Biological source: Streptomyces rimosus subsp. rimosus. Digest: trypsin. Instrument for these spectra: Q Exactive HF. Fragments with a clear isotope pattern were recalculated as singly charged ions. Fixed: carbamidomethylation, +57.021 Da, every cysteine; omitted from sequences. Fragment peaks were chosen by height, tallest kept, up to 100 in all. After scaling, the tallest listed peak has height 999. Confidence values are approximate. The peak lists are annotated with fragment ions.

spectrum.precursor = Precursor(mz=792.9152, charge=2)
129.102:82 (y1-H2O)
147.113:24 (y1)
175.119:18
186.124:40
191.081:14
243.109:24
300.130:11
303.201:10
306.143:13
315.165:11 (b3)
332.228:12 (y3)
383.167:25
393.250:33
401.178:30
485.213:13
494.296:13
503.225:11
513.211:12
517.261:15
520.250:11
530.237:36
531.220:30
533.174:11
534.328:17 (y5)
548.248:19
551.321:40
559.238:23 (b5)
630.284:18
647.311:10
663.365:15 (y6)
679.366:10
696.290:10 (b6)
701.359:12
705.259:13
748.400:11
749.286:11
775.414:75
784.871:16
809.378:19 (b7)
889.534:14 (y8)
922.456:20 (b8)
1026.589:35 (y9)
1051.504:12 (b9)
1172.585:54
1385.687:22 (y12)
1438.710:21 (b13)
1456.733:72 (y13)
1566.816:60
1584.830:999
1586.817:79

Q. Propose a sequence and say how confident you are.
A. KADEDHLLETTGKK, probability 99%

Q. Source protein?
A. Ketol-acid reductoisomerase (NADP(+)) (ilvC, A0ABY3YYL1), residues 307 to 320.

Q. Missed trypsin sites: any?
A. 2 left uncut: after K1 and K13.